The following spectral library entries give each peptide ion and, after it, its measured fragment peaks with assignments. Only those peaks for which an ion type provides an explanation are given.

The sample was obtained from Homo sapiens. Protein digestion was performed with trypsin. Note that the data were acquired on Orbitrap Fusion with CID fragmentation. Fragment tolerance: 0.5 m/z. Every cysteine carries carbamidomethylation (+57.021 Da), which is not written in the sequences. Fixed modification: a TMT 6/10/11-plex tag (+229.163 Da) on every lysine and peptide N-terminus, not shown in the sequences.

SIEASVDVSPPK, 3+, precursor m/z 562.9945
```text
(285.77, 58) y3^2
(329.30, 18) y4^2
(376.32, 24) y1
(377.33, 4) y1 isotope
(466.57, 18) b7^2
(473.35, 26) y2
(474.41, 7) y2 isotope
(515.94, 100) b8^2
(570.39, 54) y3
(571.40, 18) y3 isotope
(630.49, 3) b4
(657.45, 32) y4
(658.42, 10) y4 isotope
(717.39, 8) b5
(798.52, 3) b6-H2O
(816.54, 14) b6
(817.48, 5) b6 isotope
(931.58, 18) b7
(932.57, 8) b7 isotope
(1030.58, 9) b8
(1031.57, 5) b8 isotope
(1117.63, 24) b9
(1118.64, 13) b9 isotope
```
Probability: 0.99

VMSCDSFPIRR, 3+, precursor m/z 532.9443
```text
(175.09, 9) y1
(230.15, 8) y5^3
(271.33, 26) y4^2
(329.23, 5) b1
(344.86, 9) y5^2
(388.26, 100) y6^2
(460.42, 6) b2
(524.30, 19) y4-NH3
(525.42, 8) y4-NH3 isotope
(541.36, 9) y4
(542.23, 3) y4 isotope
(547.23, 5) b3
(634.79, 7) y10^2
(707.32, 3) b4
(712.10, 31) b10^2
(822.40, 54) b5
(823.36, 22) b5 isotope
(909.48, 13) b6
(910.55, 7) b6 isotope
(1056.51, 3) b7
```
Probability: 0.99